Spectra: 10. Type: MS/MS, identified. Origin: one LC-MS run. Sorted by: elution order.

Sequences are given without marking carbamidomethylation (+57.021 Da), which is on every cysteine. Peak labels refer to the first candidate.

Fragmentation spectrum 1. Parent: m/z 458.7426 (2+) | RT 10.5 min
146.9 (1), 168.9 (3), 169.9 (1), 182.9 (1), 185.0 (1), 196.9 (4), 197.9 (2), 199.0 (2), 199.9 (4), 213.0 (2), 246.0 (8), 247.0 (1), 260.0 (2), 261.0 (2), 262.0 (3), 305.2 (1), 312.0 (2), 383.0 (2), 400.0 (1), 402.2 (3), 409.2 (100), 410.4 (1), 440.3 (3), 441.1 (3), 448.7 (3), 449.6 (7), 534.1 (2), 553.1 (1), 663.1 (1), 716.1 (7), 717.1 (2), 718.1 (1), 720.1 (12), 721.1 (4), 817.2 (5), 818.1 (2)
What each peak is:
y1 +K: 146.9
y5: 534.1
y7 +GE: 720.1
y8 +P: 817.2
y8++: 409.2
b2 +VP: 196.9
b4 +GE: 383.0
a2: 168.9
precursor-H2O++: 449.6
y7 isotope: 721.1
y8 isotope: 818.1
Best hit: VPGETQTGK, almost certain
Modified residues: none | Calculated monoisotopic mass: 915.4662 Da

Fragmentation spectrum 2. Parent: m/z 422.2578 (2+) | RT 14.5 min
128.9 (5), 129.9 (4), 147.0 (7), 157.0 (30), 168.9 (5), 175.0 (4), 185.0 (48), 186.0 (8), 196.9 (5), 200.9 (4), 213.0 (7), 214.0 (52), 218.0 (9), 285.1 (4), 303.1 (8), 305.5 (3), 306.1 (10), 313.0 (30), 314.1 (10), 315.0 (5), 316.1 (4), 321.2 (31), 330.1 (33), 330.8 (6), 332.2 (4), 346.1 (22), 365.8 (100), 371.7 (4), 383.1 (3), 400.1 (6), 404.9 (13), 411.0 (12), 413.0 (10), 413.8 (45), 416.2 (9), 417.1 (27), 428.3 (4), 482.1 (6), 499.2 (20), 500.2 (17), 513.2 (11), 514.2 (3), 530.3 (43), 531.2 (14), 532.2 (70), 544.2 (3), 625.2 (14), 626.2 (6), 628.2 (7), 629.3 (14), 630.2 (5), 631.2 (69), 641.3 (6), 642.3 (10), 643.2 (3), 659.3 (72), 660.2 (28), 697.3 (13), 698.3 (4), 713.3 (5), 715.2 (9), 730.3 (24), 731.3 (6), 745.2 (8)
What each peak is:
y1 +K: 147.0
y2 +R: 303.1
y3 +L: 416.2
y4 +N: 530.3
y5 +E: 659.3
y5++: 330.1
y6 +A: 730.3
y6++: 365.8
b2 +LA: 185.0
b3 +E: 314.1
b6 +NLR: 697.3
y1-H2O: 128.9
y2-H2O: 285.1
y5-H2O: 641.3
y5-NH3: 642.3
y6-NH3: 713.3
b4-NH3: 411.0
a2: 157.0
a4: 400.1
y4-NH3 or a5: 513.2
precursor-H2O++: 413.0
y4 isotope: 531.2
y5-NH3 isotope: 643.2
y5 isotope: 660.2
b6 isotope: 698.3
y6 isotope: 731.3
Best hit: LAENLRK, almost certain
Modified residues: none | Calculated monoisotopic mass: 842.4974 Da

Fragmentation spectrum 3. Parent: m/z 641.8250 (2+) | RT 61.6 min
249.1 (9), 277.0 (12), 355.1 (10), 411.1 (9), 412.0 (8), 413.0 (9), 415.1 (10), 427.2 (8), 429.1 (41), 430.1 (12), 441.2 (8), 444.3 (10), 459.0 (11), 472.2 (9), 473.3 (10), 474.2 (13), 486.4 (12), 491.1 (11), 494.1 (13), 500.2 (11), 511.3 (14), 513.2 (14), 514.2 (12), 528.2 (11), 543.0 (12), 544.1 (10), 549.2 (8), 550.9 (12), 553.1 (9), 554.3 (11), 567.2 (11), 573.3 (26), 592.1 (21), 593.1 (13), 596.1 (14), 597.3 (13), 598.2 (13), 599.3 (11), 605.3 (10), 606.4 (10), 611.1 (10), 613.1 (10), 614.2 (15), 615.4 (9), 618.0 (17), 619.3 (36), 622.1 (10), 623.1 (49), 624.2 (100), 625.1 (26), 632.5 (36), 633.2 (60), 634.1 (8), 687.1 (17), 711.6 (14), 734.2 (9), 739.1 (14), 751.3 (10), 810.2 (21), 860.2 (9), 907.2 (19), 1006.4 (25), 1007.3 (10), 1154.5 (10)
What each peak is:
y4: 494.1
y9: 907.2
y10 +V: 1006.4
b2 +YI: 277.0
b4 +VD: 491.1
b6 +GA: 619.3
b9 +AVA: 860.2
b4-H2O: 473.3
a2: 249.1
precursor-H2O++: 632.5
y10 isotope: 1007.3
Best hit: YIVDGAAVAEM[Oxidation]K, almost certain
Modified residues: oxidation on M11 | Calculated monoisotopic mass: 1281.6275 Da

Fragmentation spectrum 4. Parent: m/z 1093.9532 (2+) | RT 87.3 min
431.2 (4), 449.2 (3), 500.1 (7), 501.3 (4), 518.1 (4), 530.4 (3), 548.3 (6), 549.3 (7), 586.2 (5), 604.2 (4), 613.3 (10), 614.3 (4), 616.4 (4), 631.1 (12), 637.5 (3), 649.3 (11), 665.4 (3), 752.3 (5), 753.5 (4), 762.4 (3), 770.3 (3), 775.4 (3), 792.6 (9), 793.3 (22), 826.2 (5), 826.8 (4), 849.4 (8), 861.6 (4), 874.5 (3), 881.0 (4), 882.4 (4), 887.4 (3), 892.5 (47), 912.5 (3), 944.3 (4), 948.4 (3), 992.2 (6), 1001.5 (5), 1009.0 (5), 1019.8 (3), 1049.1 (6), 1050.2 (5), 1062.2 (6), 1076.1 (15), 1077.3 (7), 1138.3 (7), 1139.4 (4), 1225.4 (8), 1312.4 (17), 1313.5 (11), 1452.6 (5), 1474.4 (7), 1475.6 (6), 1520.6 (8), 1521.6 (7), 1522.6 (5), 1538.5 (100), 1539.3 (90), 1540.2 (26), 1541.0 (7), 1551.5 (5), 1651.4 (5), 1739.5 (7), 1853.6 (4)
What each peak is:
y6: 752.3
y9 +EQE: 1138.3
y10 +S: 1225.4
y10++: 613.3
y11 +S: 1312.4
y13 +PE: 1538.5
y16 +DSL: 1853.6
b6: 649.3
y13-H2O: 1520.6
b4-H2O: 431.2
b5-H2O: 518.1
b6-H2O: 631.1
b9-H2O: 944.3
y9 isotope: 1139.4
y11 isotope: 1313.5
Best hit: EGFDSLPESSEQEDDM[Oxidation]LDK, almost certain
Modified residues: oxidation on M16 | Calculated monoisotopic mass: 2185.8845 Da

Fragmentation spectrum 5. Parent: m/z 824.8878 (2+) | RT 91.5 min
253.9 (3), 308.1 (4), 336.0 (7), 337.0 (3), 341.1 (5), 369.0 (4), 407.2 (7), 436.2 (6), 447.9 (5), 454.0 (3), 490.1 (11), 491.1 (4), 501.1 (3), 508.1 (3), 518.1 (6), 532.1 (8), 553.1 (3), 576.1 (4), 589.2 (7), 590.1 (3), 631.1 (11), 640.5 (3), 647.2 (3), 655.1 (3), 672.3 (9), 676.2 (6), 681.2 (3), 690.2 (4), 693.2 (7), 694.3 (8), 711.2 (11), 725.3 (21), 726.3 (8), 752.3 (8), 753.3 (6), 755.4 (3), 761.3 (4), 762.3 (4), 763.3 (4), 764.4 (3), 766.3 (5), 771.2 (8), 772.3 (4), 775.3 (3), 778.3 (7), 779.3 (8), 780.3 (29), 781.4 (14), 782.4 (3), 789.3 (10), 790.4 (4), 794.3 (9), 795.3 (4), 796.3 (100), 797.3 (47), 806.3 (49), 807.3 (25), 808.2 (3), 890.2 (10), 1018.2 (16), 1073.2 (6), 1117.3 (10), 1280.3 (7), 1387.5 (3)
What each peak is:
y3 +WDK: 447.9
y4 +Q: 576.1
y5 +A: 647.2
y6 +Q: 775.3
y7 +D: 890.2
y8 +Q: 1018.2
y9 +V: 1117.3
y10 +Y: 1280.3
y11++ +V: 690.2
b4: 369.0
b5 +Y: 532.1
b6 +V: 631.1
b10: 1073.2
b12 +QW: 1387.5
a4: 341.1
Best hit: [Gln->pyro-Glu]-QTGVYVQDQAQWDK, highly likely
Modified residues: cyclisation to pyroglutamate on the N-terminus | Calculated monoisotopic mass: 1647.7529 Da

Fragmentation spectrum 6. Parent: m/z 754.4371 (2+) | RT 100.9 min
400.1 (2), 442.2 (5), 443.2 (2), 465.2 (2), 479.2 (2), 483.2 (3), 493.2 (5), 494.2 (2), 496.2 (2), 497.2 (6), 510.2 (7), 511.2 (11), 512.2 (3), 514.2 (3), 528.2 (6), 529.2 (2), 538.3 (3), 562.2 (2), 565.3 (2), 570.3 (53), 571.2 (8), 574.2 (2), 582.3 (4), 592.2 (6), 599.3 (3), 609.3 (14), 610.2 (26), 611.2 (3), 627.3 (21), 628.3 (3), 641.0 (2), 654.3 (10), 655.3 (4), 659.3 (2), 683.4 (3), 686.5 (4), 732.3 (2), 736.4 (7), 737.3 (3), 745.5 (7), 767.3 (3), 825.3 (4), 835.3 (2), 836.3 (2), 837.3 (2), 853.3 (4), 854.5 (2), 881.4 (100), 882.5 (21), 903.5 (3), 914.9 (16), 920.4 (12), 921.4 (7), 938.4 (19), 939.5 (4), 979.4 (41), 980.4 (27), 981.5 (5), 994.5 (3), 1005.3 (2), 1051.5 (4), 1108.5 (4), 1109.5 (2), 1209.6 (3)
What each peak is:
y5: 570.3
y6 +I: 683.4
y8 +PT: 881.4
y9 +L: 994.5
y10 +G: 1051.5
y11 +G: 1108.5
y12 +T: 1209.6
b4: 400.1
b6 +GG: 514.2
b7 +L: 627.3
b9 +PT: 825.3
b10 +I: 938.4
y7-NH3: 767.3
b6-H2O: 496.2
b6-NH3: 497.2
b7-H2O: 609.3
b7-NH3: 610.2
b10-H2O: 920.4
a7: 599.3
precursor-H2O++: 745.5
y5 isotope: 571.2
b7-NH3 isotope: 611.2
b7 isotope: 628.3
y8 isotope: 882.5
b10 isotope: 939.5
y11 isotope: 1109.5
Best hit: INATGGLPTIPINAR, almost certain
Modified residues: none | Calculated monoisotopic mass: 1506.8518 Da

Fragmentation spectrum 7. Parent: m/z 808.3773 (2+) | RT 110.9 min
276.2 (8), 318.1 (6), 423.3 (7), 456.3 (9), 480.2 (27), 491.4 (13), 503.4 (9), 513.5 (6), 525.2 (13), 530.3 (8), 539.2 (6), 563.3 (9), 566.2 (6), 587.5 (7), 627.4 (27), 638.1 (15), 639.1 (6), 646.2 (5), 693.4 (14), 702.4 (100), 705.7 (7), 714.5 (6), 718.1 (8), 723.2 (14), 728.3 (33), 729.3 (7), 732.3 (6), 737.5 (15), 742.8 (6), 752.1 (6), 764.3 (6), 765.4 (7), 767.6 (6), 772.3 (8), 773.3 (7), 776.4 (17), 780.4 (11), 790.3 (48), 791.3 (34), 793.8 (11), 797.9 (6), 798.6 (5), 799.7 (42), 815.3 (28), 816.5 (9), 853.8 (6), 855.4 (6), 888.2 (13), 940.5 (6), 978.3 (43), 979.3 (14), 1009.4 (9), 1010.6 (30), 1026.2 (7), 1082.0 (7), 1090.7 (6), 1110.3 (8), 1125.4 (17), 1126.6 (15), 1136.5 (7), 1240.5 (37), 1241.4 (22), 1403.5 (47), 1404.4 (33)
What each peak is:
y2 +EK: 276.2
y3 +F: 423.3
y4 +G: 480.2
y5 +F: 627.4
y6 +T: 728.3
y7 +S: 815.3
y8 +Y: 978.3
y9 +M[Oxidation]: 1125.4
y9++: 563.3
y10 +D: 1240.5
y11 +Y: 1403.5
y11++: 702.4
b4: 491.4
b5 +M[Oxidation]: 638.1
b7 +YS: 888.2
b9 +TF: 1136.5
y11-H2O++: 693.4
y12-H2O++: 742.8
precursor-H2O++: 799.7
b5 isotope: 639.1
y6 isotope: 729.3
y8 isotope: 979.3
y9 isotope: 1126.6
y10 isotope: 1241.4
y11 isotope: 1404.4
Best hit: LVYDM[Oxidation]YSTFGFEK, almost certain
Modified residues: oxidation on M5 | Calculated monoisotopic mass: 1614.7276 Da

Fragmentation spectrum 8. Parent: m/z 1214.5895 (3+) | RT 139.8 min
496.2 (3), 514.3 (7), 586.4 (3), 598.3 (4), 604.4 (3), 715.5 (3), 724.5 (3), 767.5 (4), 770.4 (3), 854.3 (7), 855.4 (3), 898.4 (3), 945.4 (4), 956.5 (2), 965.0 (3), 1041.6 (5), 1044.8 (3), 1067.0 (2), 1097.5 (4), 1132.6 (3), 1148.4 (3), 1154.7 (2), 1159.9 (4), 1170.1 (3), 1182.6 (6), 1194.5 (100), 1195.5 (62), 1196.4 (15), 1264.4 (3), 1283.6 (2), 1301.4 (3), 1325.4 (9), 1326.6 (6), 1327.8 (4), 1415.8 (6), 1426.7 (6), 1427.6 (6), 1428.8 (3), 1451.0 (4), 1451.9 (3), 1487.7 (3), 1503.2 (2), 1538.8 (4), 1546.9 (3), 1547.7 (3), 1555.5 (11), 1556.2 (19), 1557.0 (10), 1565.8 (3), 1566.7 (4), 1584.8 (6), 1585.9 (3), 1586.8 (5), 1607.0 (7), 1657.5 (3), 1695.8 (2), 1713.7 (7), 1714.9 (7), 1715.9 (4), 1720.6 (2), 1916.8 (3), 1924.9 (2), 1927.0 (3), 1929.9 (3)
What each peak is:
y8: 854.3
y10 +GW: 1097.5
y11 +P: 1194.5
y12 +M: 1325.4
y13 +T: 1426.7
y14 +E: 1555.5
y17++ +PIY: 965.0
y28++: 1556.2
b15: 1584.8
b16 +E: 1713.7
b15-H2O: 1566.7
b16-H2O: 1695.8
y8 isotope: 855.4
y11 isotope: 1195.5
y13 isotope: 1427.6
b15 isotope: 1585.9
b16 isotope: 1714.9
Best hit: EVTTTPLAADDWKGVEPIYETMPGWSESTFGVK, highly likely
Modified residues: none | Calculated monoisotopic mass: 3640.7283 Da

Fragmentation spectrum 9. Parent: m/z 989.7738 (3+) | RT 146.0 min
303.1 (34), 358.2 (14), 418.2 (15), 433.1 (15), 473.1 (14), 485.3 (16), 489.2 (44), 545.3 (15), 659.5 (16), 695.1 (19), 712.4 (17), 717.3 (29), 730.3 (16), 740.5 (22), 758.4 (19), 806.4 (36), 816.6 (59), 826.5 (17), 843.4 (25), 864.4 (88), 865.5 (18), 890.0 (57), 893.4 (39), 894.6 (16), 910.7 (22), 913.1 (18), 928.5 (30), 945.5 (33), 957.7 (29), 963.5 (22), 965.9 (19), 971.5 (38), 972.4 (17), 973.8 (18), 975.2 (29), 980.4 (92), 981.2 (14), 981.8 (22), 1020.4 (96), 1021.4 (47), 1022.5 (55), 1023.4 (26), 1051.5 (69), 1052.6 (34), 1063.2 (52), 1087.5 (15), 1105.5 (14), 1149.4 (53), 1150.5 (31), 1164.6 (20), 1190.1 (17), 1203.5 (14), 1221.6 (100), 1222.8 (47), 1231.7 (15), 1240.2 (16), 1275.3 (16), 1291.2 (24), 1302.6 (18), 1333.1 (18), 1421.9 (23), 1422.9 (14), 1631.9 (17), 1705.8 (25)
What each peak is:
y2 +QR: 303.1
y3 +D: 418.2
y4 +A: 489.2
y6 +DI: 717.3
y7 +M[Oxidation]: 864.4
y8 +V: 963.5
y9 +G: 1020.4
y10 +E: 1149.4
y18++: 1063.2
b8: 843.4
b10 +DE: 1087.5
b15: 1705.8
b22++: 1240.2
b24++ +AD: 1333.1
b7 or b13++: 730.3
y7 isotope: 865.5
y9 isotope: 1021.4
y10 isotope: 1150.5
Best hit: DSGQNDLIDEDTRDMLEGVM[Oxidation]DIADQR, highly likely
Modified residues: oxidation on M20 | Calculated monoisotopic mass: 2966.2870 Da

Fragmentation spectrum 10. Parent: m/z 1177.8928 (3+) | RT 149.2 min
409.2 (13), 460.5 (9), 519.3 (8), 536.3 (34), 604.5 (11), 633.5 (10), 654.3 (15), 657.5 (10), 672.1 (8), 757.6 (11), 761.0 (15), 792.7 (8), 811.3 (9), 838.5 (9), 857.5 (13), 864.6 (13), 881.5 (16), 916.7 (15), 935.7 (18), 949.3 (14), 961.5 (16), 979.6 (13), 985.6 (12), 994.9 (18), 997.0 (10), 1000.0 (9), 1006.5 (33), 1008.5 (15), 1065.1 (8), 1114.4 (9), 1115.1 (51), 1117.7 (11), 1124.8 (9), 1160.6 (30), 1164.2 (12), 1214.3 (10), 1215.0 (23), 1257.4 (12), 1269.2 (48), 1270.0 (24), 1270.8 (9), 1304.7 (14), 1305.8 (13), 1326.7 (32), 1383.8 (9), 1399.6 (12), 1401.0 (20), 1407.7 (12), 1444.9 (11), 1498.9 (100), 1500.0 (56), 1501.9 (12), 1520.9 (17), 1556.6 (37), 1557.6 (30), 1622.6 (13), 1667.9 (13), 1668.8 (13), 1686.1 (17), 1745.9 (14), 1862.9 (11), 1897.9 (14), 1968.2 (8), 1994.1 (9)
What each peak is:
y5: 604.5
y7 +ME: 864.6
y8 +A: 935.7
y15: 1667.9
y18++ +SAA: 949.3
y24++: 1269.2
y28++: 1498.9
y29++ +D: 1556.6
b5: 536.3
b8 +PTF: 881.5
b23++: 1214.3
b6 or y18+++: 633.5
y14++ or b14++: 761.0
b12 or y12: 1304.7
y14 or b14: 1520.9
y15 isotope: 1668.8
Best hit: MGTMDPTFNPVITDDSAAFSEQAVAAMEKELSK, highly likely
Modified residues: none | Calculated monoisotopic mass: 3530.6255 Da

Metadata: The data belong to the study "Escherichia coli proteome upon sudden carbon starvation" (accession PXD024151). The sample is from Escherichia coli. Recorded for this sample: material: cells. The digesting enzyme was trypsin. The spectra come from LTQ Orbitrap Elite, and fragmentation was by CID. MS2 resolution: low (0.5 m/z tolerance).